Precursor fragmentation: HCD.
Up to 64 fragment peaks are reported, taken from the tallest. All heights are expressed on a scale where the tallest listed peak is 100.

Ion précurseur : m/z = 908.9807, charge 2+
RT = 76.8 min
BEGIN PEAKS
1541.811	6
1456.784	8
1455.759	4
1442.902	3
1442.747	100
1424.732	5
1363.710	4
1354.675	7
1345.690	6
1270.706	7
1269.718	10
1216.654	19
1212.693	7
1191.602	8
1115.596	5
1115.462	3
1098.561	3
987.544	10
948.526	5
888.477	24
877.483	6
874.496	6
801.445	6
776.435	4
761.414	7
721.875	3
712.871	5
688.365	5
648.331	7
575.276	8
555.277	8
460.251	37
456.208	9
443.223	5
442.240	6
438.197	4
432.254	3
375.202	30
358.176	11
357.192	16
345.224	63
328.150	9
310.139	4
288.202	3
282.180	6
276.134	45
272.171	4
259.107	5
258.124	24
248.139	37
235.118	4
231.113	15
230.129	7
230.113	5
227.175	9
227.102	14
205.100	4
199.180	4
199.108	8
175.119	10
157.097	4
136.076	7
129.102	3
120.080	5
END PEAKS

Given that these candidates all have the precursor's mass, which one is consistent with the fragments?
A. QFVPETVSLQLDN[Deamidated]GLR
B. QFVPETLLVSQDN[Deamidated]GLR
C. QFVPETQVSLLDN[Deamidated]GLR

QFVPETQVSLLDN[Deamidated]GLR, listed as C. Per candidate, the matched b and y ions number 14 for A, 13 for B and 17 for C.

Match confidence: confident
Assigned peaks:
y_1 175.12
y_2 288.20
y_3 345.22
y_4 460.25
y_5 575.28
y_6 688.37
y_7 801.45
y_8 888.48
y_9 987.54
y_10 1115.60
y_11 1216.65
y_12 1345.69
y_13 1442.75
y_13^2+ 721.88
y_14 1541.81
b_2 276.13
b_3 375.20
y_4-H2O 442.24
y_4-NH3 443.22
y_13-H2O 1424.73
y_13-H2O^2+ 712.87
b_2-H2O 258.12
b_2-NH3 259.11
b_3-H2O 357.19
b_3-NH3 358.18
a_2 248.14
int PE-CO 199.11
int LL-CO 199.18
int PE 227.10
int LL 227.18
int TQ 230.11
int PET-H2O 310.14
int PET 328.15
int PETQ 456.21
int PETQV 555.28
imm(F) 120.08